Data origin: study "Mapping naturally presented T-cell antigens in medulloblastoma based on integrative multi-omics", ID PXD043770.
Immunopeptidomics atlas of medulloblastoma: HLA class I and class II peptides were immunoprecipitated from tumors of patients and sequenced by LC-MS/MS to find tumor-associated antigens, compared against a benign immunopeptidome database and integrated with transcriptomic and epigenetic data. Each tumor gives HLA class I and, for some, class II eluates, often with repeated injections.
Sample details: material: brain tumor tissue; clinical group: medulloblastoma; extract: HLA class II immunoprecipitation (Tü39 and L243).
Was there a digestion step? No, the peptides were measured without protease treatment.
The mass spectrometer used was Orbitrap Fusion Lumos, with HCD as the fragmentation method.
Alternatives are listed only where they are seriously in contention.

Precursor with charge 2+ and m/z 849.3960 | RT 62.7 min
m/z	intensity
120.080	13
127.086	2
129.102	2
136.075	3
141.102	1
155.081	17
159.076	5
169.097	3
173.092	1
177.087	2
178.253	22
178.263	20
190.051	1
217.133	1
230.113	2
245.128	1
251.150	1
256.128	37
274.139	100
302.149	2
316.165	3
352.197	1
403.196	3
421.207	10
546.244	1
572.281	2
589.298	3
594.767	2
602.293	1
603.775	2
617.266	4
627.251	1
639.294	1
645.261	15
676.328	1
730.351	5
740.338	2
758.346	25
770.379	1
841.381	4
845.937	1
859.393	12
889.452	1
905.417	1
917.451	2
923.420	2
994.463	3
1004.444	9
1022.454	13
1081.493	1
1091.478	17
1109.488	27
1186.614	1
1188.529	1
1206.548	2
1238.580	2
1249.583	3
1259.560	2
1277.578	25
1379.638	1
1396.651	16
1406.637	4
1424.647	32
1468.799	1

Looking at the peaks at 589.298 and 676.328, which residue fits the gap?
The two peaks differ by 87.030; this matches serine (S), residue mass 87.032.

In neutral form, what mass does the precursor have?
1696.777 Da; that is (m/z − 1.00728) times 2.

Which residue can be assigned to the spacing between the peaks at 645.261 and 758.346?
The gap is 113.085, which matches leucine or isoleucine (L/I), residue mass 113.084.

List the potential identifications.
ADGTYHITYSPAFPGT
Assignment confidence: 99%

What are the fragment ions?
177.087: y2 | 274.139: y3 | 421.207: y4 | 589.298: y6 | 676.328: y7 | 645.261: b6 | 758.346: b7 | 859.393: b8 | 1022.454: b9 | 1109.488: b10 | 1206.548: b11 | 603.775: b11++ | 1277.578: b12 | 639.294: b12++ | 1424.647: b13 | 256.128: y3-H2O | 403.196: y4-H2O | 627.251: b6-H2O | 740.338: b7-H2O | 841.381: b8-H2O | 1004.444: b9-H2O | 1091.478: b10-H2O | 546.244: b10-H2O++ | 1188.529: b11-H2O | 594.767: b11-H2O++ | 1259.560: b12-H2O | 1406.637: b13-H2O | 159.076: a2 | 617.266: a6 | 730.351: a7 | 994.463: a9 | 1081.493: a10 | 1249.583: a12 | 1396.651: a13 | 127.086: internal PG-CO | 141.102: internal PA-CO | 155.081: internal PG | 169.097: internal PA | 217.133: internal FP-CO | 245.128: internal FP | 251.150: internal HI | 302.149: internal FPG | 316.165: internal PAF | 352.197: internal HIT | 120.080: imm F | 136.075: imm Y

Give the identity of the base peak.
Identity of m/z 274.139: y3 - the last 3 residues (PGT), charge 1+.

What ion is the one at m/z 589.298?
m/z 589.298 = y6; the last 6 residues (PAFPGT), charge 1+.

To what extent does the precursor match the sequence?
That is an error of +2.4 ppm, since the calculated m/z is 849.3939.